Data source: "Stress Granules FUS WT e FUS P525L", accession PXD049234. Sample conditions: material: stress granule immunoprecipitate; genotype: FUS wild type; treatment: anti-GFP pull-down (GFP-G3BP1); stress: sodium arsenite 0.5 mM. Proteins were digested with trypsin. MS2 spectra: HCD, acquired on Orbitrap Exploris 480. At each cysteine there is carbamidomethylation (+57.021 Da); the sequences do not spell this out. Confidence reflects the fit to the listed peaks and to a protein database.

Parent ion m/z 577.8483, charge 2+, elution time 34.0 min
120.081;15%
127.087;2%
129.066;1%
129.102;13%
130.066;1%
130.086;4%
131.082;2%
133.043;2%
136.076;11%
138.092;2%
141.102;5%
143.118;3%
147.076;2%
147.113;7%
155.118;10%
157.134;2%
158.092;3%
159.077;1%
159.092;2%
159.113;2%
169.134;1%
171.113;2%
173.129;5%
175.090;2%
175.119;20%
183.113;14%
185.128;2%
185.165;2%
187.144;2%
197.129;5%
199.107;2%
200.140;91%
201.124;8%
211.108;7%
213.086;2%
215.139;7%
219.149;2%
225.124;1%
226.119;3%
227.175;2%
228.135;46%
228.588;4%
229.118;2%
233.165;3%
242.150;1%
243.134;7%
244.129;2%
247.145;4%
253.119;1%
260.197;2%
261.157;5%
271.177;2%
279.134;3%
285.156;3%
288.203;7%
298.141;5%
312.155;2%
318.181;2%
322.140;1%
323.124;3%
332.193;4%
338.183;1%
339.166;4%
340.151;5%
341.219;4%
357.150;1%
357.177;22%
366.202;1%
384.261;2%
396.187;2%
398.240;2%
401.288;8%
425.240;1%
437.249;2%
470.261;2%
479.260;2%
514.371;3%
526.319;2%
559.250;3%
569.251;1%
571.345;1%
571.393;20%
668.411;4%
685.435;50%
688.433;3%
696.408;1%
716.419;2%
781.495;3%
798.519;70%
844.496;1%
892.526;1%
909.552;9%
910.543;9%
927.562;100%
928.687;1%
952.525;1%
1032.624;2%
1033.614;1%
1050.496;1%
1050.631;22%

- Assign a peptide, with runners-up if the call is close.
  1. NLELNGLILR (secure)

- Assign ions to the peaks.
  143.118 -> int. GL-CO | 158.092 -> y1-NH3 | 171.113 -> int. GL | 175.119 -> y1 | 200.140 -> a2 | 211.108 -> b2-NH3 | 215.139 -> int. LE-CO | 225.124 -> int. LE-H2O | 227.175 -> int. LI | 228.135 -> b2 | 243.134 -> int. LE | 271.177 -> y2-NH3 | 285.156 -> int. LNG | 288.203 -> y2 | 339.166 -> b3-H2O | 340.151 -> b3-NH3 | 357.177 -> b3 | 384.261 -> y3-NH3 | 398.240 -> int. LNGL | 401.288 -> y3 | 470.261 -> b4 | 514.371 -> y4 | 571.393 -> y5 | 668.411 -> y6-NH3 | 685.435 -> y6 | 781.495 -> y7-NH3 | 798.519 -> y7 | 909.552 -> y8-H2O | 910.543 -> y8-NH3 | 927.562 -> y8